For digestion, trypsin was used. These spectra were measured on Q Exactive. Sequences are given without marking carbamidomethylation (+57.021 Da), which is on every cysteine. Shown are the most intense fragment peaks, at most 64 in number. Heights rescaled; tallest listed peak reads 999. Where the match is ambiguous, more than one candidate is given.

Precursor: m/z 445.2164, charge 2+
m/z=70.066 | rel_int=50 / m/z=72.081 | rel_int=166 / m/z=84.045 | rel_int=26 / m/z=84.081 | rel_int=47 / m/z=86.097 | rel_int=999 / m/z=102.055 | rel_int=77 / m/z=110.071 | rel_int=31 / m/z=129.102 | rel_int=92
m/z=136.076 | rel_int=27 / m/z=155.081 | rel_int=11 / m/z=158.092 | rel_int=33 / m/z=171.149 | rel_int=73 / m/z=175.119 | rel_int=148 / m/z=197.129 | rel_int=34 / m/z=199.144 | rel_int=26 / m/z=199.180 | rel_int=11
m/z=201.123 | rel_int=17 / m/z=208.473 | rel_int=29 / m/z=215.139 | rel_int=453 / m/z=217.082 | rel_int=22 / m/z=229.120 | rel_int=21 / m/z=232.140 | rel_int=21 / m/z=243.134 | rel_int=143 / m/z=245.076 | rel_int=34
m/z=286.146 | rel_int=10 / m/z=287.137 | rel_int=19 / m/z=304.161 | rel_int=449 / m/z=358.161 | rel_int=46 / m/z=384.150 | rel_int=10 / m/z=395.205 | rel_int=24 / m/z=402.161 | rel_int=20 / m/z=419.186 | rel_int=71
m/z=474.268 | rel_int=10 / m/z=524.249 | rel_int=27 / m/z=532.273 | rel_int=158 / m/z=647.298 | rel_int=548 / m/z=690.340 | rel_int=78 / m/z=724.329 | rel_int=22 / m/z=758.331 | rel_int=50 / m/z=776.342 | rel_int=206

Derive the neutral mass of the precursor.
M = (m/z − 1.00728) × 2 = 888.418 Da.

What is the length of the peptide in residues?
Residues: 7.

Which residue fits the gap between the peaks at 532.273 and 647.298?
The residue mass of aspartate (D) is 115.027, which matches the gap of 115.025.

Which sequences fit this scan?
LEDLDER
Posterior probability: 99%

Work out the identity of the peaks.
84.045 Imm-E-18, 86.097 Imm-L/I, 102.055 Imm-E, 158.092 y1-17, 175.119 y1, 201.123 internal DL-28, 215.139 a2, 217.082 internal ED-28, 229.120 internal DL, 243.134 b2, 245.076 internal ED, 287.137 y2-17, 304.161 y2, 358.161 b3, 402.161 y3-17, 419.186 y3, 532.273 y4, 647.298 y5, 758.331 y6-18, 776.342 y6

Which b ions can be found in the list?
b2 and b3.

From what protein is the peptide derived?
Cell division protein DivIVA (RAM_41685, A0A9R0P5S6), residues 90 to 96.

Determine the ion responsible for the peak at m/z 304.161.
For m/z 304.161, the assignment is y2: the last 2 residues (ER), charge 1+.